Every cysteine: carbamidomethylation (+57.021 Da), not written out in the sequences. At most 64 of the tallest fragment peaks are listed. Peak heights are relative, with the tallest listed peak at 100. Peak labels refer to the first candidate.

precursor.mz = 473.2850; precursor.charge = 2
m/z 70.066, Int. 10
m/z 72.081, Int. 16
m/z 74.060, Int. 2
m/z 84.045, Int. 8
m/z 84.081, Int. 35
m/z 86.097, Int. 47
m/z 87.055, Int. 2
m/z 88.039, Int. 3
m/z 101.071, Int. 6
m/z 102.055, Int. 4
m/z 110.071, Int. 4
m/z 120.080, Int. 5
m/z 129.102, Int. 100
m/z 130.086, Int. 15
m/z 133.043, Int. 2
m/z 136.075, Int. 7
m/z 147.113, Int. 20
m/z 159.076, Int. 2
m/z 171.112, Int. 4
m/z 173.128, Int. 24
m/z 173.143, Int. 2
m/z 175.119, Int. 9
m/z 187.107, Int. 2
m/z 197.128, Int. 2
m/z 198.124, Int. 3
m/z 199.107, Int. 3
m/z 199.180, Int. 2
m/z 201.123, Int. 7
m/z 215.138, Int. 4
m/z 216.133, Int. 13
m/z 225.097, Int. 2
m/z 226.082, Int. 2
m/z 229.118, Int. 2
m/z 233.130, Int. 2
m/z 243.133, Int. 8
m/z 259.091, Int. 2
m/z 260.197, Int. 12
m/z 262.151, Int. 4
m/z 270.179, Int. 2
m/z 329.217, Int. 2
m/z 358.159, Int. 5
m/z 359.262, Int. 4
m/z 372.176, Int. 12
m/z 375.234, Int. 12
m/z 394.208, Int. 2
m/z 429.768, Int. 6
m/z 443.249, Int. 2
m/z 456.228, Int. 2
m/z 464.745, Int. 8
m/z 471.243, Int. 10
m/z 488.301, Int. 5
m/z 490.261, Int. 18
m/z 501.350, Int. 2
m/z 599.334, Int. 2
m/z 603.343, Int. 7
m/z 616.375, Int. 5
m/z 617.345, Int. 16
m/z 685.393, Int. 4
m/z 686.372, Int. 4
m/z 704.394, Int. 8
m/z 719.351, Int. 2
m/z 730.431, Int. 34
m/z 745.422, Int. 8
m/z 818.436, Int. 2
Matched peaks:
* 147.113 = y1 +K
* 260.197 = y2 +L
* 359.262 = y3 +V
* 488.301 = y4 +E
* 617.345 = y5 +E
* 730.431 = y6 +L
* 429.768 = y7 2+ +K
* 216.133 = b2 +SK
* 329.217 = b3 +L
* 686.372 = b6 +EEV
* 129.102 = y1-H2O
* 130.086 = y1-NH3
* 599.334 = y5-H2O
* 198.124 = b2-H2O
* 199.107 = b2-NH3
* 358.159 = internal-EEV
* 372.176 = internal-LEE
* 471.243 = internal-LEEV
* 72.081 = immonium V
* 84.045 = immonium E-H2O
* 84.081 = immonium K-NH3
* 86.097 = immonium L/I
* 102.055 = immonium E
Hits:
#1 SKLEEVLK | fairly high
#2 SKLEEVIK | very low
Mass alone cannot separate the I and L versions.
Calculated mass: 944.5542 Da; Mass error: +1.3 ppm; Order not shown by the fragments: none
Probably mixed in: QNTLDLSR, 2+, precursor 473.75. Ions: y1 175.119, y2 262.151, y3 375.234, y4 490.261, y5 603.343, y6 704.394, y7 818.436

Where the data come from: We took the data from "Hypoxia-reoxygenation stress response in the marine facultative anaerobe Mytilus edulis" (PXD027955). The sample under study is from Mytilus edulis. Sample details: material: digestive gland mitochondria; extract: phosphoprotein enrichment; treatment: normoxic control. The proteins were cleaved with trypsin. The instrument was Q Exactive.